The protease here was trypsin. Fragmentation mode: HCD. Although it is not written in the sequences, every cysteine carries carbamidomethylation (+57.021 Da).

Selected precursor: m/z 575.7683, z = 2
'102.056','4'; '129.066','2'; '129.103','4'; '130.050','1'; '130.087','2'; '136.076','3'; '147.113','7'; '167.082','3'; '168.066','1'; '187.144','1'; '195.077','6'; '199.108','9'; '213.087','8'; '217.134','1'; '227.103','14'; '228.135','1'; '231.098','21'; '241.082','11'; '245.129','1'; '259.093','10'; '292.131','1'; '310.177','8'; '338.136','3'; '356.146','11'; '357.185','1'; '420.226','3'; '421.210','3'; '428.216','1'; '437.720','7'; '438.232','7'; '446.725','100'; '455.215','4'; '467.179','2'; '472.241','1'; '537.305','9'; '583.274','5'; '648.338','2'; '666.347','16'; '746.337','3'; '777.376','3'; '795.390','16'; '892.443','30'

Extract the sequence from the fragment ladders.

Precursor record: m/z 575.7683 | charge 2+ | neutral mass 1149.522 Da.

y ladder as read from the C-terminus, with water plus a proton (19.018) as the base:
y1 147.113: +128.095 = K
y2 310.177: +163.064 = Y
y3 438.232: +128.055 = Q
y4 537.305: +99.073 = V
y5 666.347: +129.042 = E
y6 795.390: +129.043 = E
y7 892.443: +97.053 = P
Mass difference, last y ion to MH+: 258.09 = tentatively E + E

The b-ion series, read from the N-terminus, with a start of 1.007 (one proton):
b2 259.093: +258.086 = tentatively E + E
b3 356.146: +97.053 = P

These steps get as far as [258.086 Da]PEEVQYK, leaving the gaps open.

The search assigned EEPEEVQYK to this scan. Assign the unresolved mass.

258.086: EE, 258.085 by calculation
The whole peptide comes to 1149.519 Da, against 1149.522 measured.

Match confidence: confident, 99%
Peak assignments: 102.06 (a1), 129.10 (y1-H2O), 130.09 (y1-NH3), 136.08 (Imm-Y), 147.11 (y1), 199.11 (int EP-CO), 227.10 (int EP), 228.14 (int VQ), 231.10 (a2), 241.08 (b2-H2O), 259.09 (b2), 292.13 (int QY), 310.18 (y2), 338.14 (b3-H2O), 356.15 (b3), 420.23 (y3-H2O), 421.21 (y3-NH3), 437.72 (y7-H2O 2+), 438.23 (y3), 446.73 (y7 2+), 455.22 (int PEEV), 467.18 (b4-H2O), 537.31 (y4), 583.27 (int PEEVQ), 648.34 (y5-H2O), 666.35 (y5), 746.34 (int PEEVQY), 777.38 (y6-H2O), 795.39 (y6), 892.44 (y7)